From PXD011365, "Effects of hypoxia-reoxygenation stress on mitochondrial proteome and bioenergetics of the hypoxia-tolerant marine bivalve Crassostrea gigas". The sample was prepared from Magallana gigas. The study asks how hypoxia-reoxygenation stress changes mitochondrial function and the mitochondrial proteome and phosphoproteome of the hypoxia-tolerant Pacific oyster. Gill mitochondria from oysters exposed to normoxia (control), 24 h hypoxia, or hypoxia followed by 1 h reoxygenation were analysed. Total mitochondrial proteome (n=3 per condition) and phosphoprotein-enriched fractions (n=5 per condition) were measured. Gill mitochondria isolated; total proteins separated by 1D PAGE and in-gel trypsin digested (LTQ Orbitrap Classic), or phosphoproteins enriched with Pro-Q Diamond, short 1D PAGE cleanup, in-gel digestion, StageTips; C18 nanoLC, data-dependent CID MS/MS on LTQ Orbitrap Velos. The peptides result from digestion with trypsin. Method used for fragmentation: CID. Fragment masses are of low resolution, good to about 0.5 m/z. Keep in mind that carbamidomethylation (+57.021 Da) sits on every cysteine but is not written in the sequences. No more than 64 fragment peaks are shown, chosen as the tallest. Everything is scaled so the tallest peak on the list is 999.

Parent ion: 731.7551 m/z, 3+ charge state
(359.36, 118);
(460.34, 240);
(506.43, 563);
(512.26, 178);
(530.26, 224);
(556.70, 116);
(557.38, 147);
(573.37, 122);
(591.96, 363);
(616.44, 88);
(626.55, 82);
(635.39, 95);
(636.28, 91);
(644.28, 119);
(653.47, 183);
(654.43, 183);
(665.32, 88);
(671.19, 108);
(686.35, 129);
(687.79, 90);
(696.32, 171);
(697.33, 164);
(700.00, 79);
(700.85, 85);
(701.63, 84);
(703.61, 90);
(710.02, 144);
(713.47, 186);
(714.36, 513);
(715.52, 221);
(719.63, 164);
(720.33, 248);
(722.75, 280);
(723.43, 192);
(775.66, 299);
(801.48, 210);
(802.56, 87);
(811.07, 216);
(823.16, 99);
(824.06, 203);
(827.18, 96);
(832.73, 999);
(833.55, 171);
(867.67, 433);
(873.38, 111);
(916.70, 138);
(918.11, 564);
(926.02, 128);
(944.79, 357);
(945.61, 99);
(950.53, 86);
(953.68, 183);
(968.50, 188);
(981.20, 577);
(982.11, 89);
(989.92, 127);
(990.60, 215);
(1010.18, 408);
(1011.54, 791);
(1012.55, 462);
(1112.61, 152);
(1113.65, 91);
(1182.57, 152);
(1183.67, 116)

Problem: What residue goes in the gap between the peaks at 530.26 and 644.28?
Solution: The step is 114.02; asparagine (N) has residue mass 114.04 and matches it.

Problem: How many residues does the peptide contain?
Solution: 21 amino acid residues.

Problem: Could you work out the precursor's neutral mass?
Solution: 2192.243 Da. Working: subtract the proton mass 1.00728 from the m/z, then multiply by 3.

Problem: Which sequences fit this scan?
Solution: TLESVNPLGGLTPLDILTAIR - 99%

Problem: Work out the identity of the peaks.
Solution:
832.73 → y16++
1011.54 → y9
981.20 → y19-H2O++
918.11 → b18++
506.43 → y9++
1012.55 → y9 M+1
867.67 → b17++
1010.18 → b20++
591.96 → b12++
944.79 → b19-H2O++
775.66 → y15++
460.34 → y4
530.26 → b5
811.07 → b16++
801.48 → y7
968.50 → b10
953.68 → b19++
512.26 → b5-H2O
1112.61 → y10
1182.57 → b12
686.35 → y6
926.02 → y18++
573.37 → y5
644.28 → b6
359.36 → y3
1183.67 → b12 M+1
1113.65 → y10 M+1
802.56 → y7 M+1
950.53 → b10-H2O

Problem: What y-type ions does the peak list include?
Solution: y3, y4, y5, y6, y7, y9, y10, y15, y16 and y18.

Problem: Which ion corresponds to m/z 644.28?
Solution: Ion: b6. m/z: 644.28. Corresponds to the first 6 residues (TLESVN), charge 1+.